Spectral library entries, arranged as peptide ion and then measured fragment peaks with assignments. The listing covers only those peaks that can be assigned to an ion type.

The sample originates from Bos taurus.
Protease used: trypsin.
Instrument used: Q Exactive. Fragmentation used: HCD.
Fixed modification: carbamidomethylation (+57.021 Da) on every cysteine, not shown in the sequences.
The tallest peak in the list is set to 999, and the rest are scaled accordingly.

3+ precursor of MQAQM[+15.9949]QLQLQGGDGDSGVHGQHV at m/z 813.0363
(200.103, 99) <int. QA>
(242.150, 267) <int. QL>
(243.080, 173) <b2-NH3>
(255.145, 272) <y2>
(260.106, 915) <b2>
(276.101, 145) <int. QM[+15.9949]>
(331.142, 304) <b3>
(389.188, 104) <int. M[+15.9949]QL>
(410.707, 145) <y8²⁺>
(440.224, 311) <y4>
(459.207, 144) <b4>
(488.223, 131) <y10-NH3²⁺>
(496.730, 109) <y10²⁺>
(497.231, 120) <y10²⁺ iso1>
(577.288, 462) <y5>
(606.238, 119) <b5>
(611.266, 360) <y13²⁺>
(666.285, 172) <y14-H2O²⁺>
(666.786, 334) <y14-NH3²⁺>
(731.837, 406) <y15²⁺>
(733.380, 163) <y7>
(734.296, 249) <b6>
(787.357, 203) <y16-NH3²⁺>
(807.031, 171) <precursor-H2O³⁺>
(820.408, 447) <y8>
(847.382, 211) <b7>
(852.400, 146) <y17²⁺>
(975.439, 314) <b8>
(989.949, 249) <y19²⁺>
(992.452, 436) <y10>
(1045.470, 195) <y20-NH3²⁺>
(1089.505, 572) <y21²⁺>
(1164.506, 309) <y12>
(1221.522, 999) <y13>
(1332.549, 335) <y14-NH3>
(1462.665, 187) <y15>
Probability: 99%

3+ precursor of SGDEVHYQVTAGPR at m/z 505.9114
(145.061, 527) <b2>
(175.119, 583) <y1>
(260.089, 301) <b3>
(329.192, 410) <y3>
(366.174, 190) <int. EVH>
(400.230, 656) <y4>
(501.278, 999) <y5>
(514.768, 875) <y9²⁺>
(564.301, 262) <y10²⁺>
(600.345, 409) <y6>
(628.822, 206) <y11²⁺>
(686.336, 650) <y12²⁺>
(714.848, 548) <y13²⁺>
(728.406, 521) <y7>
(891.466, 981) <y8>
(916.384, 284) <b8>
(1028.532, 301) <y9>
Probability: 99%